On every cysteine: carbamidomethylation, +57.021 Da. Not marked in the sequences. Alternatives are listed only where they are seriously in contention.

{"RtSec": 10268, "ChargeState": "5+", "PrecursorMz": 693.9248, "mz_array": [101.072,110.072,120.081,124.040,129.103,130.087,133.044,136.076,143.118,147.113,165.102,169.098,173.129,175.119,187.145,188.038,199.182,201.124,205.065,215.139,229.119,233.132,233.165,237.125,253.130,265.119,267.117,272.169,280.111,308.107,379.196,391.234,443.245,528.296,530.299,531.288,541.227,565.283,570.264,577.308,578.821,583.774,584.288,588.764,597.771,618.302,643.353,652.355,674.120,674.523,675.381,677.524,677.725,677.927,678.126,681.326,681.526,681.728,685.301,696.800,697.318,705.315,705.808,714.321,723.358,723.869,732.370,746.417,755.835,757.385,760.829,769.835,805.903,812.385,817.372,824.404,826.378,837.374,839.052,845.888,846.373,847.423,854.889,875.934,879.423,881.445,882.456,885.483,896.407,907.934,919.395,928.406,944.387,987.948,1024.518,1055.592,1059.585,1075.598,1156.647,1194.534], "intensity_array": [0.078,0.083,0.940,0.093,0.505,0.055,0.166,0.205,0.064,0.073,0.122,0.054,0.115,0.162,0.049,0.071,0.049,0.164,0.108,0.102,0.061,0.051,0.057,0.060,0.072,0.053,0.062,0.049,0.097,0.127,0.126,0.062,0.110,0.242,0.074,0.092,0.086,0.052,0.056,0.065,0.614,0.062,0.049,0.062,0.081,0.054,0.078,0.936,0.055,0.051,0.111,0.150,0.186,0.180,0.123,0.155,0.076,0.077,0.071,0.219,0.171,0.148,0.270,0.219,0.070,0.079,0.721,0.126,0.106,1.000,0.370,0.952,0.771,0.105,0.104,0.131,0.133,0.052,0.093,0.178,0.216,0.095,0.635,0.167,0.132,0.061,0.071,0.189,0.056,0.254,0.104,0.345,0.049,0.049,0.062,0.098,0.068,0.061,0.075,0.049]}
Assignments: 101.07 [imm(Q)]; 110.07 [imm(H)]; 120.08 [imm(F)]; 133.04 [imm(C(cam))]; 175.12 [y1]; 187.15 [internal-IT-CO]; 201.12 [internal-VE-CO]; 205.07 [internal-GM[Oxidation]]; 215.14 [internal-IT]; 229.12 [internal-VE]; 280.11 [internal-FC-CO]; 308.11 [internal-FC]; 379.20 [y6²⁺]; 443.25 [y7²⁺]; 528.30 [y9²⁺]; 531.29 [y4]; 541.23 [b9²⁺]; 570.26 [b15³⁺]; 578.82 [y10²⁺]; 588.76 [b10-H2O²⁺]; 597.77 [b10²⁺]; 643.35 [y11-H2O²⁺]; 652.36 [y11²⁺]; 696.80 [b12-H2O²⁺]; 705.81 [b12²⁺]; 723.36 [y12-H2O²⁺]; 732.37 [y12²⁺]; 757.39 [y6]; 760.83 [b13-H2O²⁺]; 769.84 [b13²⁺]; 805.90 [y13²⁺]; 817.37 [b14-H2O²⁺]; 826.38 [b14²⁺]; 845.89 [b15-H2O²⁺]; 846.37 [b15-NH3²⁺]; 847.42 [y14-CH4SO²⁺]; 854.89 [b15²⁺]; 875.93 [y15-CH4SO²⁺]; 879.42 [y14²⁺]; 885.48 [y7]; 907.93 [y15²⁺]; 919.40 [b16-H2O²⁺]; 928.41 [b16²⁺]; 944.39 [b8]; 1055.59 [y9]; 1194.53 [b10]
Likeliest peptide: EGSTHNW[Trp->Kynurenin]QHITDQIGM[Oxidation]FCFTGLKPEQVER
Conf.: fair
Observed mass: 3464.588 Da

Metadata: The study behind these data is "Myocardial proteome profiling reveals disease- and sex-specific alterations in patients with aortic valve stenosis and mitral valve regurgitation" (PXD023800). The sample is from Homo sapiens. Experimental condition: run type: pooled QC; method: Q Exactive HF-X, label-free data-dependent acquisition, unfractionated. Peptides were produced with trypsin as the protease. Which fragmentation method? HCD.